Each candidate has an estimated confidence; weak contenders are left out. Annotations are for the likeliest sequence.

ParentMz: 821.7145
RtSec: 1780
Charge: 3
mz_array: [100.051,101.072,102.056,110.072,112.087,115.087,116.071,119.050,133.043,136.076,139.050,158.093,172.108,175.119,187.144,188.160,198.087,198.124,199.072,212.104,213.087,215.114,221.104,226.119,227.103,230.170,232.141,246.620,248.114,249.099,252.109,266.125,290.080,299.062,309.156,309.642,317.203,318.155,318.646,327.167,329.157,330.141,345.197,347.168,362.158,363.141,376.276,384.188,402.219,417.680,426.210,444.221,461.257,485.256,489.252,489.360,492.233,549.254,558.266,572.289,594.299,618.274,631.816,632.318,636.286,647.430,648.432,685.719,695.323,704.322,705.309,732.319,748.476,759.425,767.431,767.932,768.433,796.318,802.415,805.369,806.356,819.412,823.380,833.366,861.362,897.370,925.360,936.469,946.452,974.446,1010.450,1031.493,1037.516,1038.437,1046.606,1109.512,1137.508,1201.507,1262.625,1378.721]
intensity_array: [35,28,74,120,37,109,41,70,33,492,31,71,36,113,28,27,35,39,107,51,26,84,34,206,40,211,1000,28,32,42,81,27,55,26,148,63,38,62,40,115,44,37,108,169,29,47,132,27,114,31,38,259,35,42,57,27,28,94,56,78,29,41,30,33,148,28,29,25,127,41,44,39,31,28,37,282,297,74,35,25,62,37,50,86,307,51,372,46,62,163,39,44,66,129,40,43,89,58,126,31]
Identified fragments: {"immonium Q": 101.072, "immonium E": 102.056, "immonium H": 110.072, "immonium R-NH3": 112.087, "immonium C(cam)": 133.043, "immonium Y": 136.076, "y_1-NH3+": 158.093, "y_1+": 175.119, "int PQ-CO": 198.124, "int NP": 212.104, "int PN(+0.98)": 213.087, "y_2-NH3+": 215.114, "int PQ": 226.119, "whole tag": 230.170, "y_2+": 232.141, "int HN": 252.109, "int QH": 266.125, "int C(+57.02)E": 290.080, "int PQT-H2O": 309.156, "a_1+": 317.203, "int PQT": 327.167, "y_3-H2O+": 329.157, "y_3-NH3+": 330.141, "b_1+": 345.197, "y_3+": 347.168, "y_4-H2O+": 426.210, "y_4+": 444.221, "b_3-CH4SO+": 485.256, "b_2+": 492.233, "b_3+": 549.254, "y_5+": 558.266, "b_4-CH4SO+": 572.289, "b_4-H2O+": 618.274, "y_11++": 631.816, "y_11++ isotope": 632.318, "b_4+": 636.286, "y_6+": 695.323, "b_5-CH4SO+": 732.319, "b_5+": 796.318, "y_7-NH3+": 806.356, "y_7+": 823.380, "b_6-CH4SO+": 861.362, "a_6+": 897.370, "b_6+": 925.360, "y_8+": 936.469, "b_7-CH4SO+": 974.446, "a_7+": 1010.450, "y_9+": 1037.516, "b_7+": 1038.437, "b_8-CH4SO+": 1137.508, "b_8+": 1201.507, "y_11+": 1262.625}
Proposed peptide: (+229.16)-DM(+15.99)GSC(+57.02)EIYPQTIQHNPN(+0.98)GR
Certainty: firm
PTMs: a TMT 6/10/11-plex tag on the N-terminus, oxidation on M2, carbamidomethylation on C5 and deamidation on N17 | Formula: C99[13C]4H160N29[15N]O36S2 | Calculated mass: 2462.1157 Da | Intensity explained: 69% | Bonds covered: 17 of 18 | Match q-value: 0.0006 | Source protein: Coatomer subunit beta' (Copb2, O55029) | Protein positions: 347-365 | Organism: Mus musculus

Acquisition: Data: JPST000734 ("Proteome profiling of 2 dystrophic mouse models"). Organism(s): Mus musculus. The sample: strain: C57BL/6 background; material: tibialis anterior muscle; health: mixed: healthy and Duchenne muscular dystrophy models; time: 80 weeks of age; multiplexed genotypes: wild type, mdx, mdx52 (3 mice each); fraction: IEF fraction 34. The digestion used trypsin. Instrument: Q Exactive; fragmentation: HCD.